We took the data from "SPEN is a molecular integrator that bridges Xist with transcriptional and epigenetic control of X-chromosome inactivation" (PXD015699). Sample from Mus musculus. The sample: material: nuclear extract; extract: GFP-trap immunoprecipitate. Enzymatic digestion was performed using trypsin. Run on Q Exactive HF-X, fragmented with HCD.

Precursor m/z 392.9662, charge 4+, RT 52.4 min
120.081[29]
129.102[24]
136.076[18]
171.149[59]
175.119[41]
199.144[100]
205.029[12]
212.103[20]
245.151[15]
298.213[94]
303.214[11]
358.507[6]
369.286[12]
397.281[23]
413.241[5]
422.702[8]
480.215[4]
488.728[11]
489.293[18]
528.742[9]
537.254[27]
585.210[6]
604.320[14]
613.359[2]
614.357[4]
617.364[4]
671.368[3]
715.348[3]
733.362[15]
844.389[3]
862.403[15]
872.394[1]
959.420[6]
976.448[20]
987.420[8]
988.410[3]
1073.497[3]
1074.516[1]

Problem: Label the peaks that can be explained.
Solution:
ion	m/z
y1	175.119
y2	303.214
y3	489.293
y3^2+	245.151
y4	604.320
y5	733.362
y6	862.403
y7	976.448
y7^2+	488.728
y8	1073.497
y8^2+	537.254
y8^3+	358.507
b2	199.144
b3	298.213
b4	397.281
y5-H2O	715.348
y6-H2O	844.389
y6-H2O^2+	422.702
y7-NH3	959.420
y7-NH3^2+	480.215
y8-NH3^2+	528.742
a2	171.149
a4	369.286
int PN	212.103

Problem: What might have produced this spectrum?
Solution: VVVVVPNEEDWKR [99%]

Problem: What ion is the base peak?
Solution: Ion b2 is the peak at m/z 199.144: the first 2 residues (VV), charge 1+.

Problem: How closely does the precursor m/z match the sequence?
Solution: m/z calculated: 392.9662. Resulting error: -0.1 ppm.

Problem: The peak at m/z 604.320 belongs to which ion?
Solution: At m/z 604.320 the ion is y4, which denotes the last 4 residues (DWKR), charge 1+.